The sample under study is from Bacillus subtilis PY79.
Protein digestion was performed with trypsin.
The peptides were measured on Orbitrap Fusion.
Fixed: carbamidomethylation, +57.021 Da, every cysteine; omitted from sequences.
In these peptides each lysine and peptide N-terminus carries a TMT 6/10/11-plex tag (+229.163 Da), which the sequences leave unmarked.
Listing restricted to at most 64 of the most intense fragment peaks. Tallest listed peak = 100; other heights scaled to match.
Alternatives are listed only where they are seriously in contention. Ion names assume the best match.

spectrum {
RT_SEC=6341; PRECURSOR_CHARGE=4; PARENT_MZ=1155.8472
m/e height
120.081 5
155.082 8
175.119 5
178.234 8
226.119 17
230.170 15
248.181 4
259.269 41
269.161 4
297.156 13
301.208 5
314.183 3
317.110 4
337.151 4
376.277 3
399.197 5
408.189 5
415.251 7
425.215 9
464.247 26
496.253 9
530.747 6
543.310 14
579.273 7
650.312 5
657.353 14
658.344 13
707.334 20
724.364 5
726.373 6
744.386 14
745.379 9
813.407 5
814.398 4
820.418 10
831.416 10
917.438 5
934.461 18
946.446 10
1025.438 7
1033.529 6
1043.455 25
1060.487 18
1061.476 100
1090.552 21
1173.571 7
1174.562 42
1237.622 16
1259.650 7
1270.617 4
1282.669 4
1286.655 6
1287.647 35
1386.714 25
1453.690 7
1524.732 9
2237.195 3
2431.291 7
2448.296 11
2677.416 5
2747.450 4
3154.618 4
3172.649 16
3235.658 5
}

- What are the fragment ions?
  Imm-F (120.081) | y1 (175.119) | internal PGA (226.119) | tag ion (230.170) | internal PGAA (297.156) | b1 (301.208) | internal SND (317.110) | b2 (415.251) | internal PGAAQ (425.215) | y4 (464.247) | internal PGAAQA (496.253) | b3 (543.310) | y5 (579.273) | y6 (650.312) | b4 (657.353) | y7 (707.334) | b5-H2O (726.373) | b5 (744.386) | b6-H2O (813.407) | b6-NH3 (814.398) | y8 (820.418) | b6 (831.416) | y9-NH3 (917.438) | y9 (934.461) | y10 (1033.529) | b8-NH3 (1043.455) | b8 (1060.487) | y11 (1090.552) | b9 (1173.571) | y12 (1237.622) | b10 (1286.655) | y14 (1453.690) | y15 (1524.732) | y19 (2237.195) | y21-CH4SO (2448.296) | y24-CH4SO (2747.450) | y29 (3235.658)

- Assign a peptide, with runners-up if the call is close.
  1. ANQNSSNDLLVPGAAQAIDQM[+15.9949]KLEIASEFGVNLGADTTSR (0.98)

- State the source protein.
  Small, acid-soluble spore protein B (sspB, P04832), residues 2 to 41.

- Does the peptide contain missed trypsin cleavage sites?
  Yes, 1; the enzyme did not cut after K22.

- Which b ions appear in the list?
  b1, b2, b3, b4, b5, b6, b8, b9 and b10.